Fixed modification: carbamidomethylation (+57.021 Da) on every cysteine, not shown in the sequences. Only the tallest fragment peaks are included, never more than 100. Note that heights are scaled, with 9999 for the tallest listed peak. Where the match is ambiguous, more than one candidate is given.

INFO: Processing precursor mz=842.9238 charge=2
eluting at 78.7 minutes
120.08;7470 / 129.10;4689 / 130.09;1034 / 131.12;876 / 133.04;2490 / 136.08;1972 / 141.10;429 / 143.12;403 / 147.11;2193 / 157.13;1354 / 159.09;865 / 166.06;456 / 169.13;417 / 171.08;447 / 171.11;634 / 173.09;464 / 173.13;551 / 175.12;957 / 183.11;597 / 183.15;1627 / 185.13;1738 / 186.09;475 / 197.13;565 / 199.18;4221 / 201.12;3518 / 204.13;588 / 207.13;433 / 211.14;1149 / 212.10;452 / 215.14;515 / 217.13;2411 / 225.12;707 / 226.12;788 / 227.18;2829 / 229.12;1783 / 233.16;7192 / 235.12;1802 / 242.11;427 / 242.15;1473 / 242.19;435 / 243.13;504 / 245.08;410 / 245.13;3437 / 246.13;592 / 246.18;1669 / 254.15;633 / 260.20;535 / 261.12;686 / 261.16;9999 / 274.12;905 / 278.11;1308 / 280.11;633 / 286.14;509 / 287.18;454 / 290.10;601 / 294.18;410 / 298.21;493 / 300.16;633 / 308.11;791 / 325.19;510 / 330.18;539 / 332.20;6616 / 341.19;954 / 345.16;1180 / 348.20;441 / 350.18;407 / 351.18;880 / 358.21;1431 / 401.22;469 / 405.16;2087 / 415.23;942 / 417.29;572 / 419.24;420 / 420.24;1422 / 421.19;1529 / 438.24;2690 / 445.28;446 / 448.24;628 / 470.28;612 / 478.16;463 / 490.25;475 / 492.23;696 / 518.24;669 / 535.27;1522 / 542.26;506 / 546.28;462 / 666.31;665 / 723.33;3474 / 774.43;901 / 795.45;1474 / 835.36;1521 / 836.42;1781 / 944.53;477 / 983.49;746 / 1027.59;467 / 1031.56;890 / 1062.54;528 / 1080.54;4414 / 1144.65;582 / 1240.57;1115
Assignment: FLALCPFIGMSSDVK
Assignment confidence: firm
Other contenders: none
Modified residues: only the fixed ones
Formula: C77H121N17O21S2
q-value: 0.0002
Organism: Treponema denticola
Residues whose order the peaks leave open: F1-L2, S12-D13
Peak assignments:
120.08 → Imm-F
129.10 → y(1)-H2O
130.09 → y(1)-NH3
133.04 → Imm-C(cam)
147.11 → y(1)
233.16 → a(2)
246.18 → y(2)
261.16 → b(2)
290.10 → internal SSD
298.21 → internal LAL
332.20 → b(3)
345.16 → internal ALC
358.21 → internal PFI
405.16 → internal CPF
415.23 → internal PFIG
417.29 → a(4)
445.28 → b(4)
448.24 → y(4)
535.27 → y(5)
546.28 → internal PFIGM
666.31 → y(6)
723.33 → y(7)
836.42 → y(8)
983.49 → y(9)
1080.54 → y(10)
1240.57 → y(11)

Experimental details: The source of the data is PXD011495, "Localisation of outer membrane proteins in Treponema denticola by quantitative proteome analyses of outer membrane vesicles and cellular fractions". Organism(s): Treponema denticola ATCC 35405. Recorded for this sample: strain: ATCC 35405. Enzyme: trypsin. Instrument of acquisition: Q Exactive.